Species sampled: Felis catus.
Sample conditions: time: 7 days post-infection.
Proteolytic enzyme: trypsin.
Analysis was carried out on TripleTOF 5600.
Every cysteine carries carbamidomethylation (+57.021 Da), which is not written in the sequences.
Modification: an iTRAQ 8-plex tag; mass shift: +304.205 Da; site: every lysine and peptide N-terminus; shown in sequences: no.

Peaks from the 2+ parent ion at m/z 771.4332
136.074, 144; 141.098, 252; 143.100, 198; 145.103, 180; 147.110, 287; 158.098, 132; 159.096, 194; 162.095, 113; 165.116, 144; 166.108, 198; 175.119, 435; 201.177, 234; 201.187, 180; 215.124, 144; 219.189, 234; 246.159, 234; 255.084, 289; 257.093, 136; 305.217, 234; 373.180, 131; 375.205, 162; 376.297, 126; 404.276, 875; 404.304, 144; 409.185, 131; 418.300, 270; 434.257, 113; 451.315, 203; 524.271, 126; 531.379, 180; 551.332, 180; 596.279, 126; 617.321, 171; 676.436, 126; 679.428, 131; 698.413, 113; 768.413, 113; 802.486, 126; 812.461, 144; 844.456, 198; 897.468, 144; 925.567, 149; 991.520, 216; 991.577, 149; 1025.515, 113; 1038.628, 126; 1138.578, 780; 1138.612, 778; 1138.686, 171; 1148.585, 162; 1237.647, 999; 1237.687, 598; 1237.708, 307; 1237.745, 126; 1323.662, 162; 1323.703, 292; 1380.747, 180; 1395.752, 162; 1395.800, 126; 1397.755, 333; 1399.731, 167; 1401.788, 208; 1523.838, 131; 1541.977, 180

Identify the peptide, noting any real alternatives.
VFFNILEEAR - confident

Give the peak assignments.
y1 (175.119), y2 (246.159), y3 (375.205), b1 (404.276), internal FFN (409.185), y5 (617.321), b3 (698.413), b4 (812.461), y7 (844.456), y8 (991.520), b6 (1038.628), y9 (1138.578)

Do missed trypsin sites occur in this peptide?
It has none.

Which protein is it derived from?
Mitochondrial chaperone BCS1 (BCS1L, A0ABI7YQZ1), residues 146 to 155.